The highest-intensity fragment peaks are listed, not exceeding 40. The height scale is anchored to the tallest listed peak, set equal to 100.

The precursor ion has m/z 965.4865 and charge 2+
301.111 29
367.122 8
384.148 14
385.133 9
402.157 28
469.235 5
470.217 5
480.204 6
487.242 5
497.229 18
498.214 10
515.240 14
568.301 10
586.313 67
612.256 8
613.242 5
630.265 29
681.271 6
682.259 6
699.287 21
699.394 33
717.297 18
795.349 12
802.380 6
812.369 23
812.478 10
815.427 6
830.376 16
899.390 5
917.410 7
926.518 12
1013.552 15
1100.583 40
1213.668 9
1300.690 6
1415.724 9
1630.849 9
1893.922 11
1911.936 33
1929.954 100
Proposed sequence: NGETLDSISSNLLET[Dehydrated]NLK
Posterior probability: 50%
Alternative assignments: NGETLDSISSNLLE[Dehydrated]TNLK (35%); something unlisted (15%)
Source protein: Laccase BP76 (A0A0S3AND7); Residues: 562-579; Precursor neutral mass: 1928.958 Da
Explained peaks for the first candidate:
  301.11 b3
  384.15 b4-H2O
  385.13 b4-NH3
  402.16 b4
  487.24 a5
  497.23 b5-H2O
  498.21 b5-NH3
  515.24 b5
  568.30 y5-H2O
  586.31 y5
  612.26 b6-H2O
  613.24 b6-NH3
  630.27 b6
  699.29 b7-H2O
  699.39 y6
  717.30 b7
  802.38 a8
  812.37 b8-H2O
  812.48 y7
  815.43 y15++
  830.38 b8
  917.41 b9
  926.52 y8
  1013.55 y9
  1100.58 y10
  1213.67 y11
  1300.69 y12
  1415.72 y13
  1929.95 precursor

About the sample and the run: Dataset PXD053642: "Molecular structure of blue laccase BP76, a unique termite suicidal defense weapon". The origin of the sample is Neocapritermes taracua. The sample: material: purified blue laccase BP76 protein; extract: LysC and trypsin digest. Proteolysis: trypsin. Measurements were performed with timsTOF SCP as the instrument.